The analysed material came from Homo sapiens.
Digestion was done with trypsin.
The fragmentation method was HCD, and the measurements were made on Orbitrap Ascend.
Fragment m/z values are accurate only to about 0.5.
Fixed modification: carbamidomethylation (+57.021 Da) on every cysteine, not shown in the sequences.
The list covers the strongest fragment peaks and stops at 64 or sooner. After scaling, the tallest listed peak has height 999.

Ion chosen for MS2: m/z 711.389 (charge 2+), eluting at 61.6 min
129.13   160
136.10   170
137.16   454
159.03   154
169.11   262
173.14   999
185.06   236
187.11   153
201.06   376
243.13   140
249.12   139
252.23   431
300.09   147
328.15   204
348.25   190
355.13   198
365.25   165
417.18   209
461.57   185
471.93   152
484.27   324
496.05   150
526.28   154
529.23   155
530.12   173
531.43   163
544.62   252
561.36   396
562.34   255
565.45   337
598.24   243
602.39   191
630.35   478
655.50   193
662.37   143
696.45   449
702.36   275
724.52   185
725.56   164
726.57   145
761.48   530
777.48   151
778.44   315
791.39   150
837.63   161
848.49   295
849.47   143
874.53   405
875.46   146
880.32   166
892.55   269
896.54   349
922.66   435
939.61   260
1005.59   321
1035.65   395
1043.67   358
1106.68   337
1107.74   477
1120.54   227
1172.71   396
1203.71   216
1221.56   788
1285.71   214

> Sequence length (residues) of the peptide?
It has 12 residues.

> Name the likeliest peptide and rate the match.
K[Label:13C(6)15N(2)]IEFSLPDLEGR[Label:13C(6)15N(4)]
Estimated confidence: 99%
Next best: none in contention

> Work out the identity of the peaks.
185.06: y1
484.27: y4
696.45: y6
896.54: y8
1043.67: y9
1172.71: y10
1285.71: y11
702.36: prec-H2O(2+)

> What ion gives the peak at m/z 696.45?
m/z 696.45 is labelled y6, which refers to the last 6 residues (PDLEGR), charge 1+.

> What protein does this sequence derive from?
26S proteasome regulatory subunit 7 (PSMC2, P35998), residues 340 to 351.